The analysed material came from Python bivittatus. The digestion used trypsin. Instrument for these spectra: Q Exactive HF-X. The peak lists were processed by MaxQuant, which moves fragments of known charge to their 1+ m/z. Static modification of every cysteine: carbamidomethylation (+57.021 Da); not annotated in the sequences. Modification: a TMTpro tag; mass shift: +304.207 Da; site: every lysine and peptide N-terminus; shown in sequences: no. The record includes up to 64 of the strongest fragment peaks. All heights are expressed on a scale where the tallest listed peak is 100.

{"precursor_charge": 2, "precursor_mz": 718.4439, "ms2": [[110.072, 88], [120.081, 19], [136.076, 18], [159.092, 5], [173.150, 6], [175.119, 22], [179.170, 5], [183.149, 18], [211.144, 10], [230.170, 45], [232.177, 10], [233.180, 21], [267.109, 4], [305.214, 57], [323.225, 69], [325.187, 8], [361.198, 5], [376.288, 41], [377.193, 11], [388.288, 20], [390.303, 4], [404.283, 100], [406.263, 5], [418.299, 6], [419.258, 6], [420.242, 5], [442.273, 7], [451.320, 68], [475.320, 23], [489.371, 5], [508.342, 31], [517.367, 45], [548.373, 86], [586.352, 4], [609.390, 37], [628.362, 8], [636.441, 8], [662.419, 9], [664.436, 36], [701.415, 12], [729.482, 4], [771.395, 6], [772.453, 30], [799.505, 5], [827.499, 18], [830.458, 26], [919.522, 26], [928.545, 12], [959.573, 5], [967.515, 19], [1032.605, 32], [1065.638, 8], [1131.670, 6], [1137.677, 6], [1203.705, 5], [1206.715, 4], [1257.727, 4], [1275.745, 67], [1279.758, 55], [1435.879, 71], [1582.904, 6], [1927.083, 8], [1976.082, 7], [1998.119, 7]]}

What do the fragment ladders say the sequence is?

Precursor (2+) at m/z 718.4439: neutral mass 1434.873 Da.

From a start of water plus a proton (19.018), the y ions read from the C-terminal end:
y1 451.320: +432.302 = K(+304.21)
y2 508.342: +57.022 = G
y3 609.390: +101.048 = T
y4 772.453: +163.063 = Y
y5 919.522: +147.069 = F
y6 1032.605: +113.083 = L/I
Gap from the last y ion to MH+: 403.28 = V with the terminal +304.21

b series read N-terminus first; origin at a proton (1.007):
b1 404.283: +403.276 = V with the terminal +304.21
b2 517.367: +113.084 = L/I
b3 664.436: +147.069 = F
b4 827.499: +163.063 = Y
b5 928.545: +101.046 = T
From the last b ion up to MH+ less water: 489.32 = perhaps G + K(+304.21) (order unknown)

Answer: the peptide is VLFYTGK, with calculated mass 1434.873 Da. Note that the steps do not separate L from I.

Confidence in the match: 0.99
Annotated peaks:
120.08 → imm. F
136.08 → imm. Y
305.21 → tag ion
376.29 → a(1)
404.28 → b(1)
451.32 → y(1)
489.37 → a(2)
508.34 → y(2)
517.37 → b(2)
609.39 → y(3)
636.44 → a(3)
664.44 → b(3)
772.45 → y(4)
799.51 → a(4)
827.50 → b(4)
919.52 → y(5)
928.55 → b(5)
1032.61 → y(6)
1435.88 → precursor